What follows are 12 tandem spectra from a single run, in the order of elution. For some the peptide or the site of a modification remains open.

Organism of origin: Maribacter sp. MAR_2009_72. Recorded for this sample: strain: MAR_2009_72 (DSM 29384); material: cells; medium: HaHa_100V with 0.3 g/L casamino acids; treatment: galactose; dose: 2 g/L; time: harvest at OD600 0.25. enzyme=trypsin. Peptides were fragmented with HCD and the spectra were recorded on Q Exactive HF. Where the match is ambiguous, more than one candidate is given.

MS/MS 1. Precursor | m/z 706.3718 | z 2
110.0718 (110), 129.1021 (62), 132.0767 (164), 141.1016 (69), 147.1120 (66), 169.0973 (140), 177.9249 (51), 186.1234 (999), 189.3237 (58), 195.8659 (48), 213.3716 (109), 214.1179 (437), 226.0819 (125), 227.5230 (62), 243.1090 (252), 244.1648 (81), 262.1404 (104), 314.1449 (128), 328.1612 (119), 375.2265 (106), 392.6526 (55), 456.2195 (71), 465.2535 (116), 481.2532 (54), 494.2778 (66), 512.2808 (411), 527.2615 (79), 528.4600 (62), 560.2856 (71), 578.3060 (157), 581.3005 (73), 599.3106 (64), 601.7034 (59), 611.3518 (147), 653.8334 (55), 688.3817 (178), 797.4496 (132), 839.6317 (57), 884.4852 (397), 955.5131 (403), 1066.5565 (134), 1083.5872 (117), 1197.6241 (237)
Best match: NVNQASSVVHLDK via the M+1 peak
Estimated probability: 0.99
PTMs: none
Explained intensity: 72%
Labelled peaks: 186.1234 = a2, 214.1179 = b2, 512.2808 = y4, 955.5131 = y9, 884.4852 = y8, 243.1090 = internal NQ, 1197.6241 = y11, 611.3518 = y5, 1066.5565 = y10-NH3, 797.4496 = y7, 314.1449 = internal NQA, 328.1612 = b3, 1083.5872 = y10, 110.0718 = imm H, 375.2265 = y3, 262.1404 = y2, 527.2615 = b5, 456.2195 = b4, 494.2778 = y4-H2O, 147.1120 = y1, 599.3106 = y11++, 129.1021 = y1-H2O

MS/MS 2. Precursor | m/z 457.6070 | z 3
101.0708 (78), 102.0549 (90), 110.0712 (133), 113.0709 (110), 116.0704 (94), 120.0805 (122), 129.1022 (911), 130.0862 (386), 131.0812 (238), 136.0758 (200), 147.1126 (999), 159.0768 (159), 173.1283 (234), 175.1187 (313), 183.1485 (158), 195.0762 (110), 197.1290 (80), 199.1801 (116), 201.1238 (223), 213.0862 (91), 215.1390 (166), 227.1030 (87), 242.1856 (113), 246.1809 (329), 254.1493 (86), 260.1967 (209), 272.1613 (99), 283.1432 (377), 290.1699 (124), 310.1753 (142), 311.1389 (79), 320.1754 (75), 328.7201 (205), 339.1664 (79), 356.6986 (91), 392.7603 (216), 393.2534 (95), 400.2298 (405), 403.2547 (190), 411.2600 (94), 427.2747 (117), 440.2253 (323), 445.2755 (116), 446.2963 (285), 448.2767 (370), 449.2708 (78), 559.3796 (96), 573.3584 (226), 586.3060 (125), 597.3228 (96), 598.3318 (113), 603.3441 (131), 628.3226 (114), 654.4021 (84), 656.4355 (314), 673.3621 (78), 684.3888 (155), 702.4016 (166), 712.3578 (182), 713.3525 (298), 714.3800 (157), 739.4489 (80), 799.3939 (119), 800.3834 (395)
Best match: GTLKEGQPISLVK via the M+1 peak
Estimated probability: 0.99
PTMs: none
Explained intensity: 39%
Labelled peaks: 147.1126 = y1, 129.1022 = y1-H2O, 130.0862 = y1-NH3, 246.1809 = y2, 656.4355 = y6, 446.2963 = y4, 131.0812 = a2, 328.7201 = y6++, 215.1390 = y4-NH3++, 159.0768 = b2, 714.3800 = b7, 603.3441 = b12-H2O++, 272.1613 = b3, 559.3796 = y5, 411.2600 = internal PISL, 102.0549 = imm E, 254.1493 = b3-H2O, 101.0708 = imm Q

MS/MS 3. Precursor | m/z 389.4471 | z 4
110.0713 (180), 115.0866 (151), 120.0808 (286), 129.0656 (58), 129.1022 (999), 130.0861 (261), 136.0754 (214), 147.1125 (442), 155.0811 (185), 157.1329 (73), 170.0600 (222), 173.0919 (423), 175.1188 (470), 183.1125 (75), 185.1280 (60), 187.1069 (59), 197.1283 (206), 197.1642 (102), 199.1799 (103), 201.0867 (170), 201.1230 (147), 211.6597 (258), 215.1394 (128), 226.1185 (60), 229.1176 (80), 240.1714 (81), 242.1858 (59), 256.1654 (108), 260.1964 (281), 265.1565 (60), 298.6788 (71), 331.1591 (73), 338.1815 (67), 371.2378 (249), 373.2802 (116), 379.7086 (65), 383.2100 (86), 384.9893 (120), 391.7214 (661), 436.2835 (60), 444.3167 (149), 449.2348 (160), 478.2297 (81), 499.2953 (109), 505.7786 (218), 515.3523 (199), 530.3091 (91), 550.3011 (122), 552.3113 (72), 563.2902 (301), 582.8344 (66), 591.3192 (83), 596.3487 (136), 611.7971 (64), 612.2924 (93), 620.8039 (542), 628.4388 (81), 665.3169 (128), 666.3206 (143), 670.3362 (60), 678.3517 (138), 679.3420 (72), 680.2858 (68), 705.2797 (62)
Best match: AEIDDIDHLSNRR via the M+1 peak
Estimated probability: 0.99
PTMs: none
Explained intensity: 31%
Labelled peaks: 391.7214 = y6++, 620.8039 = y10++, 175.1188 = y1, 173.0919 = a2, 563.2902 = y9++, 505.7786 = y8++, 110.0713 = imm H, 201.0867 = b2, 449.2348 = y7++, 383.2100 = y6-NH3++, 338.1815 = internal HLS, 611.7971 = y10-H2O++

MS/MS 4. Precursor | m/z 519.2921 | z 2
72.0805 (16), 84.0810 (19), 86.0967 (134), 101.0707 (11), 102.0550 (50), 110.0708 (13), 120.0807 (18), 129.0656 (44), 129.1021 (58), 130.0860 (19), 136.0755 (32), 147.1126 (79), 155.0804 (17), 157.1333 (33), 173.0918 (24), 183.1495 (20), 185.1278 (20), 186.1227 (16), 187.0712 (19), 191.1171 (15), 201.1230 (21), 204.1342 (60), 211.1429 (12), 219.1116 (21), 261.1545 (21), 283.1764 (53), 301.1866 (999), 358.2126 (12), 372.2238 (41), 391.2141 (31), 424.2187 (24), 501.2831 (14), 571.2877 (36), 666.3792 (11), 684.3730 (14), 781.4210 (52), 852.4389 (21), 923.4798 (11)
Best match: IAGETISFAK via the M+1 peak
Estimated probability: 0.90
PTMs: none
Explained intensity: 23%
Labelled peaks: 86.0967 = imm L/I, 147.1126 = y1, 129.1021 = y1-H2O, 102.0550 = imm E, 157.1333 = a2, 201.1230 = y2-NH3, 852.4389 = y8, 185.1278 = b2, 130.0860 = y1-NH3, 84.0810 = imm K-NH3, 120.0807 = imm F, 923.4798 = y9, 666.3792 = y6

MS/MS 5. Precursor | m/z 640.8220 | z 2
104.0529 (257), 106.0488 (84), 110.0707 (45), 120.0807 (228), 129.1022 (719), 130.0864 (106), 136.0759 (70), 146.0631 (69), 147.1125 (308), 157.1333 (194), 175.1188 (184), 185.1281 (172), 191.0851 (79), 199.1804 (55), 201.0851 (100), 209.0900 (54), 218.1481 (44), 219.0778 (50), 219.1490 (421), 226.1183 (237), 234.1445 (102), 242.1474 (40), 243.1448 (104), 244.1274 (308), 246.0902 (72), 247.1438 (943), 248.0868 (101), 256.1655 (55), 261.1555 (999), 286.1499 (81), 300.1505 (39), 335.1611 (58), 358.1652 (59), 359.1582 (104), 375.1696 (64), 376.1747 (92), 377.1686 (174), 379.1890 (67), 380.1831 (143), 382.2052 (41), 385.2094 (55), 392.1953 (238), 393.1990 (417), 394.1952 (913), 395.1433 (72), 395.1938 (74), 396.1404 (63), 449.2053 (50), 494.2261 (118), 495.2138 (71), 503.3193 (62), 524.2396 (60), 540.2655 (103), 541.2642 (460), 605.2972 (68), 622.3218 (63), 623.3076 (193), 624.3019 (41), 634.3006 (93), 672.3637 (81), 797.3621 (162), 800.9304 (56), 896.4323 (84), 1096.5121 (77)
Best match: ALAEVYGTE[Methyl]DAK
Estimated probability: 0.30
Other contenders: ALAEVYGTED[Methyl]AK 0.05
The site of the modification is ambiguous.
Labelled peaks, taking the likeliest candidate: 129.1022 = y1-H2O, 147.1125 = y1, 157.1333 = a2, 185.1281 = b2, 797.3621 = y7, 130.0864 = y1-NH3, 634.3006 = y6, 896.4323 = y8, 1096.5121 = y10, 136.0759 = imm Y, 605.2972 = y11++, 385.2094 = b4, 256.1655 = b3, 218.1481 = y2

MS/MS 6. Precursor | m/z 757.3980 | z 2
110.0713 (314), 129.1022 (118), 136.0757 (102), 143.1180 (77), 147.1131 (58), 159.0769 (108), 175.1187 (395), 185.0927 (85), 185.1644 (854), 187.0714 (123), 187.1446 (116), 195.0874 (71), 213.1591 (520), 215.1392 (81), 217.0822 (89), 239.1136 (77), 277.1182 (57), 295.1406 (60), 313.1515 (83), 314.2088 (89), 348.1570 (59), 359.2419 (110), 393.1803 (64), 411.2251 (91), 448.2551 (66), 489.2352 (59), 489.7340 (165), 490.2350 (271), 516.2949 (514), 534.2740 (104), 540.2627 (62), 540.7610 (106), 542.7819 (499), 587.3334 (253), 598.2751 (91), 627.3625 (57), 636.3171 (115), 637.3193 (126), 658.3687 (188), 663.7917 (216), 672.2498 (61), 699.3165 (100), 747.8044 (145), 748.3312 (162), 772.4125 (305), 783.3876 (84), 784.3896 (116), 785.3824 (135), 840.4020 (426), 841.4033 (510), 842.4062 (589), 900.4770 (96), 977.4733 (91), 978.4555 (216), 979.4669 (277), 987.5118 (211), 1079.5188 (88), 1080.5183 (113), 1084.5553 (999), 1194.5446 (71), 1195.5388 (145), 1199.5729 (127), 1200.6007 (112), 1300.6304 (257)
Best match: VITDPSQNAAPMLR via the M+1 peak
Estimated probability: 0.99
PTMs: none
Explained intensity: 50%
Labelled peaks: 1084.5553 = y10, 185.1644 = a2, 213.1591 = b2, 516.2949 = y4, 542.7819 = y10++, 175.1187 = y1, 772.4125 = y7, 1300.6304 = y12, 587.3334 = y5, 987.5118 = y9, 658.3687 = y6, 1199.5729 = y11, 187.1446 = internal IT-CO, 534.2740 = y10-NH3++, 900.4770 = y8, 411.2251 = b4-H2O, 314.2088 = b3, 217.0822 = internal TD, 185.0927 = internal PS, 313.1515 = internal PSQ, 215.1392 = internal IT, 295.1406 = internal PSQ-H2O

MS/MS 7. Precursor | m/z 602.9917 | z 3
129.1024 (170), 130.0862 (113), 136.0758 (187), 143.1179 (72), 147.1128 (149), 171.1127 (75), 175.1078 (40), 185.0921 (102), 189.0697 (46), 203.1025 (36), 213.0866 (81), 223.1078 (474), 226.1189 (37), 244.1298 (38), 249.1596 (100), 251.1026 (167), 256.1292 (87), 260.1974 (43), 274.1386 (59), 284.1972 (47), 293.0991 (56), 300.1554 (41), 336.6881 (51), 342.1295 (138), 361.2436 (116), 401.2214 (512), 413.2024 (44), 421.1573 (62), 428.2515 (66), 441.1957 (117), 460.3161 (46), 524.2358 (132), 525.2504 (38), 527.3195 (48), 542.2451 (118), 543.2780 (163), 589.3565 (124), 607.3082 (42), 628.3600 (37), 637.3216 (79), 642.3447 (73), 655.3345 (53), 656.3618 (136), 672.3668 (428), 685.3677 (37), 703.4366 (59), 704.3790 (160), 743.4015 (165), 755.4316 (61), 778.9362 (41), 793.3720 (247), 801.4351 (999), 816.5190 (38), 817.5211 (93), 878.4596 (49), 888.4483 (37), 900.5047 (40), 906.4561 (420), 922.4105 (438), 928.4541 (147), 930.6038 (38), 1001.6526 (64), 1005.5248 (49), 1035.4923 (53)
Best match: SYIDKGELVPDEVTIK via the M+1 peak
Estimated probability: 0.99
PTMs: none
Explained intensity: 63%
Labelled peaks: 801.4351 = y7, 401.2214 = y7++, 223.1078 = a2, 906.4561 = b8, 793.3720 = b7, 136.0758 = imm Y, 129.1024 = y1-H2O, 251.1026 = b2, 543.2780 = b10-NH3++, 704.3790 = y6, 147.1128 = y1, 342.1295 = internal PDE, 589.3565 = y5, 542.2451 = internal PDEVT, 441.1957 = internal VPDE, 361.2436 = y3, 130.0862 = y1-NH3, 185.0921 = internal PD-CO, 213.0866 = internal PD, 428.2515 = internal KGEL, 655.3345 = internal PDEVTI, 878.4596 = a8, 1005.5248 = b9, 460.3161 = y4, 260.1974 = y2, 607.3082 = b5, 300.1554 = internal GEL, 900.5047 = y8, 244.1298 = internal DK, 888.4483 = b8-H2O

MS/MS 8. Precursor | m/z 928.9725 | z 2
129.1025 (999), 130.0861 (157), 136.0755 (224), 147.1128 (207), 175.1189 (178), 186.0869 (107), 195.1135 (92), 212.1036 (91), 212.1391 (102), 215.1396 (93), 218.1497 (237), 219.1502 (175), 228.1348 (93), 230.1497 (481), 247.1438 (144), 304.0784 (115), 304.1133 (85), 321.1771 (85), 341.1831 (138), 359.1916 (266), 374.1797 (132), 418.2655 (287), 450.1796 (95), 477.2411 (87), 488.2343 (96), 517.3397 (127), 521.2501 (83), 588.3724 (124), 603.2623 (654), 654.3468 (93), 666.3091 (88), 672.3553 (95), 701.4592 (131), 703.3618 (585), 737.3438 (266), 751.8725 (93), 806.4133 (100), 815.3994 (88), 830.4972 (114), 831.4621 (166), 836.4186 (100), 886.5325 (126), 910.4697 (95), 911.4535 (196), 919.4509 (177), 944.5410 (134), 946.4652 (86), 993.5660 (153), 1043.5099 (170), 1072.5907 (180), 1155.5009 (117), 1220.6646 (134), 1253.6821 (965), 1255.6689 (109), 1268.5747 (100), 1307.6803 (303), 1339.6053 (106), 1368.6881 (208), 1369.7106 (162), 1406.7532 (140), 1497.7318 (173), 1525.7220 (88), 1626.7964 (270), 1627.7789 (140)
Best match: TKEEDPYYELAVSIAK via the M+1 peak
Estimated probability: 0.99
PTMs: none
Explained intensity: 57%
Labelled peaks: 129.1025 = y1-H2O, 1253.6821 = y11, 603.2623 = b5, 230.1497 = b2, 418.2655 = y4, 1626.7964 = y14, 359.1916 = b3, 218.1497 = y2, 136.0755 = imm Y, 1368.6881 = y12, 147.1128 = y1, 919.4509 = p-H2O++, 1497.7318 = y13, 130.0861 = y1-NH3, 993.5660 = y9, 341.1831 = b3-H2O, 701.4592 = y7, 517.3397 = y5, 588.3724 = y6, 1155.5009 = b9, 830.4972 = y8, 1339.6053 = b11, 212.1391 = b2-H2O, 1268.5747 = b10, 488.2343 = b4, 1525.7220 = b13, 666.3091 = internal PYYEL

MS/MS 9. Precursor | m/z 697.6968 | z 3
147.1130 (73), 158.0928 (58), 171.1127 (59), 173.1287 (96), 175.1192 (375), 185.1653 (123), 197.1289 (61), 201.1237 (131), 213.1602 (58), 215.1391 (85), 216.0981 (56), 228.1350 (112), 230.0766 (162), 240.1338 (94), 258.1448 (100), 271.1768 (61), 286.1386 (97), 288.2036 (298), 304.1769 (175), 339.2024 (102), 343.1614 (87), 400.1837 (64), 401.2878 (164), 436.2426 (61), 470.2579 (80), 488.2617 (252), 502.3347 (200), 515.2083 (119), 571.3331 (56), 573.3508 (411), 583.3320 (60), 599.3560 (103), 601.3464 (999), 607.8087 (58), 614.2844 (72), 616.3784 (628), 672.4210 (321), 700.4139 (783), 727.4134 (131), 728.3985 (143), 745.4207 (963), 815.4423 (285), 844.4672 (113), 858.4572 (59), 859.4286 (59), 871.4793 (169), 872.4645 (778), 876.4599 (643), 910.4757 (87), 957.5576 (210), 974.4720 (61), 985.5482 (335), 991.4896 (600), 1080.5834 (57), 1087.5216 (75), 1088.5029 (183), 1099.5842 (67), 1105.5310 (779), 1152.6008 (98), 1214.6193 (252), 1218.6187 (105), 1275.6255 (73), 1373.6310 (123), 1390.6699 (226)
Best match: RFPSIVN[Deamidated]GLNDMENTILR via the M+1 peak
Estimated probability: 0.90
PTMs: deamidation on N7
Explained intensity: 90%
Labelled peaks: 601.3464 = b5, 745.4207 = y6, 700.4139 = b6, 1105.5310 = y9, 872.4645 = b8, 876.4599 = y7, 616.3784 = y5, 991.4896 = y8, 573.3508 = a5, 175.1192 = y1, 985.5482 = b9, 672.4210 = a6, 288.2036 = y2, 815.4423 = b7, 488.2617 = b4, 1214.6193 = b11, 1390.6699 = y12, 957.5576 = a9, 502.3347 = y4, 1088.5029 = y9-NH3, 304.1769 = b2, 401.2878 = y3, 230.0766 = internal ND, 728.3985 = y6-NH3, 727.4134 = y6-H2O, 201.1237 = internal SI, 185.1653 = internal IV-CO, 1373.6310 = y12-NH3, 844.4672 = a8, 228.1350 = internal LN, 1218.6187 = y10, 599.3560 = y5-NH3, 286.1386 = internal N[Deamidated]GL, 173.1287 = internal SI-CO, 343.1614 = internal LND, 215.1391 = internal TI, 1087.5216 = y9-H2O, 1099.5842 = b10, 400.1837 = internal N[Deamidated]GLN, 271.1768 = y2-NH3, 197.1289 = internal TI-H2O, 583.3320 = b5-H2O, 171.1127 = internal GL, 858.4572 = y7-H2O, 859.4286 = y7-NH3, 213.1602 = internal IV, 158.0928 = y1-NH3, 607.8087 = b11++, 216.0981 = internal NT

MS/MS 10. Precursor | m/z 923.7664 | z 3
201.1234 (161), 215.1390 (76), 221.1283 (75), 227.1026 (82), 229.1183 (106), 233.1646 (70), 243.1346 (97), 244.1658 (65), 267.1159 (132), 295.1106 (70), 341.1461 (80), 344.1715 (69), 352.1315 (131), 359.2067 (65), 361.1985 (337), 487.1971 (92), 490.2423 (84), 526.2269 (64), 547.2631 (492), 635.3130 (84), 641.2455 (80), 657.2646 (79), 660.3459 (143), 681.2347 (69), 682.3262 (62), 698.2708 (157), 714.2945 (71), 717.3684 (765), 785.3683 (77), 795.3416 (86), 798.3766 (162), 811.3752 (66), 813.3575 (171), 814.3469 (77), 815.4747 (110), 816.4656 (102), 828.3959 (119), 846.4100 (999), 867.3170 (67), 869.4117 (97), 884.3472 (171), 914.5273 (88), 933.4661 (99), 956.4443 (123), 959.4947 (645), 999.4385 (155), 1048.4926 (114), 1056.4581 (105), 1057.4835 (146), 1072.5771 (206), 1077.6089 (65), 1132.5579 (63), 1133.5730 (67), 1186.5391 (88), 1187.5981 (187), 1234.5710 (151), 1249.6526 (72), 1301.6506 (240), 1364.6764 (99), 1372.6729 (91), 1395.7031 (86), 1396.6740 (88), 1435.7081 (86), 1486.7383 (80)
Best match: MYGYAAGVWGPENANDLIEGLGEWR via the M+1 peak
Estimated probability: 0.98
PTMs: none
Explained intensity: 67%
Labelled peaks: 846.4100 = y7, 717.3684 = y6, 959.4947 = y8, 547.2631 = y4, 361.1985 = y2, 1301.6506 = y11, 1072.5771 = y9, 1187.5981 = y10, 813.3575 = b8, 201.1234 = internal DL-CO, 999.4385 = b9, 660.3459 = y5, 267.1159 = a2, 352.1315 = b3, 828.3959 = y7-H2O, 229.1183 = internal DL, 1056.4581 = b10, 243.1346 = internal IE, 1372.6729 = y12, 795.3416 = b8-H2O, 490.2423 = y3, 227.1026 = internal PE, 1486.7383 = y13, 341.1461 = internal PEN, 657.2646 = b6, 785.3683 = a8, 215.1390 = internal IE-CO, 714.2945 = b7, 295.1106 = b2, 344.1715 = y2-NH3, 526.2269 = internal PENAN

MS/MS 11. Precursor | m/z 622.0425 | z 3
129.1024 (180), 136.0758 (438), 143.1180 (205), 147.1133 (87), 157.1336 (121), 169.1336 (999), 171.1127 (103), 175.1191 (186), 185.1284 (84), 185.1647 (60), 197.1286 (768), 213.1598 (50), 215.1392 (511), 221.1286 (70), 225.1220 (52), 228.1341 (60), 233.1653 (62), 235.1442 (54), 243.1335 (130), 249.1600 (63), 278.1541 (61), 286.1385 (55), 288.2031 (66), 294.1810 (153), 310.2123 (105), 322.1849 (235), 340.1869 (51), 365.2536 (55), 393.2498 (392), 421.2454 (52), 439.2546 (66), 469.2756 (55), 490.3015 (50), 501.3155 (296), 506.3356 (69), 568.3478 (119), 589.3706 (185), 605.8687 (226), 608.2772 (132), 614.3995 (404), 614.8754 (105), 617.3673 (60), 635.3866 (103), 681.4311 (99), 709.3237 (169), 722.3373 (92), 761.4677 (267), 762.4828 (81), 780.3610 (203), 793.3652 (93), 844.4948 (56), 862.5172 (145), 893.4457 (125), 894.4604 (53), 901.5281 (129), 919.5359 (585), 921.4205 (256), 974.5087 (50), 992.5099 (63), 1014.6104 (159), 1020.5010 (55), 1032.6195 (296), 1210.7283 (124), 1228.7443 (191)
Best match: ELPVPVPVLGTFINVLR via the M+1 peak
Estimated probability: 0.99
PTMs: none
Explained intensity: 68%
Labelled peaks: 169.1336 = internal PV-CO, 197.1286 = internal PV, 919.5359 = y8, 215.1392 = a2, 614.3995 = y5, 393.2498 = internal PVPV, 501.3155 = y4, 1032.6195 = y9, 761.4677 = y6, 605.8687 = y11-H2O++, 143.1180 = internal LG-CO, 1228.7443 = y11, 175.1191 = y1, 589.3706 = internal PVPVPV, 1014.6104 = y9-H2O, 294.1810 = internal PVP, 862.5172 = y7, 243.1335 = b2, 901.5281 = y8-H2O, 1210.7283 = y11-H2O, 310.2123 = internal LPV, 614.8754 = y11++, 171.1127 = internal LG, 506.3356 = internal PVPVL, 439.2546 = b4, 288.2031 = y2, 617.3673 = b6-H2O, 185.1647 = internal VL-CO, 228.1341 = internal IN, 225.1220 = b2-H2O, 421.2454 = b4-H2O, 340.1869 = b3, 213.1598 = internal VL, 490.3015 = internal PVPVP

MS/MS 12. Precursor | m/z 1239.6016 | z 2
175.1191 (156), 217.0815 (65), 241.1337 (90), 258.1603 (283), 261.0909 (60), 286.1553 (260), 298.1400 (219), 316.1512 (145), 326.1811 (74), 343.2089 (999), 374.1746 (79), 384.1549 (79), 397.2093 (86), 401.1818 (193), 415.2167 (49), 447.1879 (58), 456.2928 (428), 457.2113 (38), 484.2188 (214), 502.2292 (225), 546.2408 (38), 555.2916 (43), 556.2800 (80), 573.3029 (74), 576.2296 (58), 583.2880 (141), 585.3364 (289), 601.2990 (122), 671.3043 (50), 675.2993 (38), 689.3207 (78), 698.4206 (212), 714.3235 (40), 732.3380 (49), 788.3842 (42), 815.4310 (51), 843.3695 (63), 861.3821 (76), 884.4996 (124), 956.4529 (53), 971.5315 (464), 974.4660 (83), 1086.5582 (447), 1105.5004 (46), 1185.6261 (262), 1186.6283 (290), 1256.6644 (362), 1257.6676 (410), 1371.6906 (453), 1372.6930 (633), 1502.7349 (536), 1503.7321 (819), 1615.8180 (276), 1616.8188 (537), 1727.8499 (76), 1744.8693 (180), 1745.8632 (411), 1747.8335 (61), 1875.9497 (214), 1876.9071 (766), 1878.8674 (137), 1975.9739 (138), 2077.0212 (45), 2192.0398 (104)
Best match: WVDTVMELMDAVDSWIELPAR via the M+2 peak
Estimated probability: 0.99
PTMs: none
Explained intensity: 83%
Labelled peaks: 343.2089 = y3, 1503.7321 = y13 iso1, 1372.6930 = y12 iso1, 1616.8188 = y14 iso1, 1502.7349 = y13, 971.5315 = y8, 1371.6906 = y12, 1086.5582 = y9, 456.2928 = y4, 1745.8632 = y15 iso1, 1257.6676 = y11 iso1, 1256.6644 = y11, 1186.6283 = y10 iso1, 585.3364 = y5, 258.1603 = a2, 1615.8180 = y14, 1185.6261 = y10, 286.1553 = b2, 502.2292 = b4, 298.1400 = internal VDT-H2O, 484.2188 = b4-H2O, 698.4206 = y6, 401.1818 = b3, 1744.8693 = y15, 175.1191 = y1, 316.1512 = internal VDT, 583.2880 = b5-H2O, 884.4996 = y7, 601.2990 = b5, 974.4660 = b8, 374.1746 = internal MEL, 861.3821 = b7, 573.3029 = a5, 326.1811 = y3-NH3, 217.0815 = internal DT, 843.3695 = b7-H2O, 261.0909 = internal ME, 447.1879 = internal DTVM, 956.4529 = b8-H2O, 415.2167 = internal VDTV, 732.3380 = b6, 1105.5004 = b9, 714.3235 = b6-H2O